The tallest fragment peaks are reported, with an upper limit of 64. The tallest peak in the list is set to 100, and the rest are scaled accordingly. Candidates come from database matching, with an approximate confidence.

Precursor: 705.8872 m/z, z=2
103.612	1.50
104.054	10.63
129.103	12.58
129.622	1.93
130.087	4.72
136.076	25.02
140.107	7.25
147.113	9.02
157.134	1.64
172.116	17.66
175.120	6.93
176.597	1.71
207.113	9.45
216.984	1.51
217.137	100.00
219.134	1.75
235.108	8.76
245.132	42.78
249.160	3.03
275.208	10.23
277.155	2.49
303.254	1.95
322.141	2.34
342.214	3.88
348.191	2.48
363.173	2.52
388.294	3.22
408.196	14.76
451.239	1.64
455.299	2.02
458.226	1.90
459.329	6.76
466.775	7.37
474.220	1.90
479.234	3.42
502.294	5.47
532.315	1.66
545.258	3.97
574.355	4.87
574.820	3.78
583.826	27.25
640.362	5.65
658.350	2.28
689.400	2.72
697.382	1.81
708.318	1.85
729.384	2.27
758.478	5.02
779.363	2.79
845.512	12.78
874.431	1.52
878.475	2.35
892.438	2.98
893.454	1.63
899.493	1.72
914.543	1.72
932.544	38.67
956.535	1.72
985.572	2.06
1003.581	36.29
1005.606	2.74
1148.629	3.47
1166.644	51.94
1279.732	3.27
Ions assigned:
  147.113 y1+ +K
  275.208 y2+ +K
  388.294 y3+ +I
  459.329 y4+ +A
  574.355 y5+ +D
  758.478 y6+ +K[+56.0262]
  845.512 y7+ +S
  932.544 y8+ +S
  466.775 y8++
  1003.581 y9+ +A
  502.294 y9++
  1166.644 y10+ +Y
  583.826 y10++
  1279.732 y11+ +I
  640.362 y11++
  245.132 b2+ +MI
  408.196 b3+ +Y
  479.234 b4+ +A
  129.103 y1-H2O+
  130.087 y1-NH3+
  985.572 y9-H2O+
  1148.629 y10-H2O+
  574.820 y10-H2O++
  217.137 a2+
  451.239 a4+
  207.113 int(YA-CO)
  235.108 int(YA)
  249.160 int(IY-CO)
  277.155 int(IY)
  322.141 int(YAS)
  348.191 int(IYA)
  458.226 int(SK[+56.0262]DA)
  474.220 int(SSK[+56.0262]D)
  104.054 imm M
  136.076 imm Y
Best match: MIYASSK[+56.0262]DAIKK
Match confidence: 90%
Mods: propionylation on K7
Formula: C63H107N15O19S
Theoretical neutral mass: 1409.7588 Da
Mass error: +0.7 ppm
Explained intensity: 85%
Bond coverage: 11 of 11
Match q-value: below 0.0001
Observed mass: 1409.760 Da
Stretches of unproven order: none

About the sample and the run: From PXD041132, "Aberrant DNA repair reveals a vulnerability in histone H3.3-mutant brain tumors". Taxonomy: Homo sapiens. Experimental condition: strain: U2OS; material: cells (histone gel bands from total extract). Digest: trypsin. Fragmentation by HCD; spectra measured on Q Exactive HF.